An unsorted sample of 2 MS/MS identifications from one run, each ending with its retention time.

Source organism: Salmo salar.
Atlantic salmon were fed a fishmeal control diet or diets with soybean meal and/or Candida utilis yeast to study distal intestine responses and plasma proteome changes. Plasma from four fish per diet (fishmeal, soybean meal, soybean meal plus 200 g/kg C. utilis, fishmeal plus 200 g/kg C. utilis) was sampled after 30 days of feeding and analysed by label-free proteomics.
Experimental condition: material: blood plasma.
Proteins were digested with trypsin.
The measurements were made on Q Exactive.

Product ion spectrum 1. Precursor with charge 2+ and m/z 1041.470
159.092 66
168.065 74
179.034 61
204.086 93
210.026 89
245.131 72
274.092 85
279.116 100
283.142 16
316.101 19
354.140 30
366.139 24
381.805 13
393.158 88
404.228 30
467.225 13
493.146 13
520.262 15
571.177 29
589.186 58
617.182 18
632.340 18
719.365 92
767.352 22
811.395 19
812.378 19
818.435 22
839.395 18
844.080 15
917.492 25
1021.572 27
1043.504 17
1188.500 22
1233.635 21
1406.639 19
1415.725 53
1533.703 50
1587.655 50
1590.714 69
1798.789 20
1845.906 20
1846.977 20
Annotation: imm(W) = 159.092, b2 = 279.116, b3 = 393.158, y3 = 404.228, int. PC[+57.0215]DED = 617.182, y5 = 632.340, y6 = 719.365, y13^2+ = 767.352, y7 = 818.435, y8 = 917.492, y13 = 1533.703, y14 = 1590.714
Candidate: FMNVGPC[+57.0215]DEDVVSLDWAK (99%)
Recorded at 112.2 min

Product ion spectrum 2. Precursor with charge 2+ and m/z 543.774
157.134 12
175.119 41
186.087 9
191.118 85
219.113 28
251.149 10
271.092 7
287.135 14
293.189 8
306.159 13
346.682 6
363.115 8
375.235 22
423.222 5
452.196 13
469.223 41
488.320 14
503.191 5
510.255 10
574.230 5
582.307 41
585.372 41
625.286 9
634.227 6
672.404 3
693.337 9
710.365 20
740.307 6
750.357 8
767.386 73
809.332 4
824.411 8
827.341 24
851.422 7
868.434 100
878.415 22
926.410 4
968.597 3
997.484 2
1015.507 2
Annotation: y1 = 175.119, int. GQ = 186.087, a2 = 191.118, b2 = 219.113, int. TGQ = 287.135, y2 = 306.159, y3-NH3 = 452.196, y3 = 469.223, y4 = 582.307, y5-NH3 = 693.337, y5 = 710.365, y6-NH3 = 750.357, y6 = 767.386, y7 = 868.434, y8-H2O = 997.484, y8 = 1015.507
Candidate: AFTGQIYMR (99%)
Recorded at 59.1 min